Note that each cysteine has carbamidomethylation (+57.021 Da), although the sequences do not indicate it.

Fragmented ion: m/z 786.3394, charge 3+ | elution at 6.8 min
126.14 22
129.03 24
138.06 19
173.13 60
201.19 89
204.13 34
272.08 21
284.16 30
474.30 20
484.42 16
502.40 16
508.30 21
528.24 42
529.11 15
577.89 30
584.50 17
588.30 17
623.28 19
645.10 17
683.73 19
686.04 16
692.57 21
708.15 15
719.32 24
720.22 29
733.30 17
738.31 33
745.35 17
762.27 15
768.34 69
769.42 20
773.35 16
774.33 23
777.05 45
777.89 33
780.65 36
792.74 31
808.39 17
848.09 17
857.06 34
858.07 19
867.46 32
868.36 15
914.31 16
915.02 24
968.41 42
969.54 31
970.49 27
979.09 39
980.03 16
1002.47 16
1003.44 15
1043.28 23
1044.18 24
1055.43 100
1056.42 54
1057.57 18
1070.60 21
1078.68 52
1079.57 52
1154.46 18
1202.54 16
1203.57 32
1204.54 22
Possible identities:
- AEAEEN[+0.9840]EKETAVSTEDDSHHK (prob. 0.95)
PTMs: deamidation on N6
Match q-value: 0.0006
From protein: SPARC-like protein 1 (SPARCL1, Q14515)
Organism: Homo sapiens
Annotation:
126.14 22 ?
129.03 24 ?
138.06 19 ?
173.13 60 a2
201.19 89 b2 or b4++
204.13 34 ?
272.08 21 b3
284.16 30 y2
474.30 20 ?
484.42 16 ?
502.40 16 ?
508.30 21 y4
528.24 42 ?
529.11 15 ?
577.89 30 y10++
584.50 17 ?
588.30 17 ?
623.28 19 y5
645.10 17 b6
683.73 19 ?
686.04 16 ?
692.57 21 ?
708.15 15 ?
719.32 24 ?
720.22 29 ?
733.30 17 ?
738.31 33 y6
745.35 17 ?
762.27 15 ?
768.34 69 ?
769.42 20 ?
773.35 16 ?
774.33 23 b7
777.05 45 ?
777.89 33 ?
780.65 36 parent-H2O+++
792.74 31 y14++
808.39 17 ?
848.09 17 ?
857.06 34 y15++
858.07 19 ?
867.46 32 y7
868.36 15 y7 13C
914.31 16 y16++
915.02 24 ?
968.41 42 y8
969.54 31 y8 13C
970.49 27 ?
979.09 39 y17++
980.03 16 ?
1002.47 16 ?
1003.44 15 ?
1043.28 23 ?
1044.18 24 ?
1055.43 100 y9
1056.42 54 y9 13C
1057.57 18 ?
1070.60 21 ?
1078.68 52 ?
1079.57 52 ?
1154.46 18 y10
1202.54 16 ?
1203.57 32 b11
1204.54 22 b11 13C

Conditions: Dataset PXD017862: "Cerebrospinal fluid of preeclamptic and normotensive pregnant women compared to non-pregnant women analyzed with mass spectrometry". The sample originates from Homo sapiens. Experimental condition: material: cerebrospinal fluid; clinical group: non-pregnant. Peptides were produced with trypsin as the protease. Run on Orbitrap Fusion Lumos, fragmented with HCD. Fragment m/z values are accurate only to about 0.5.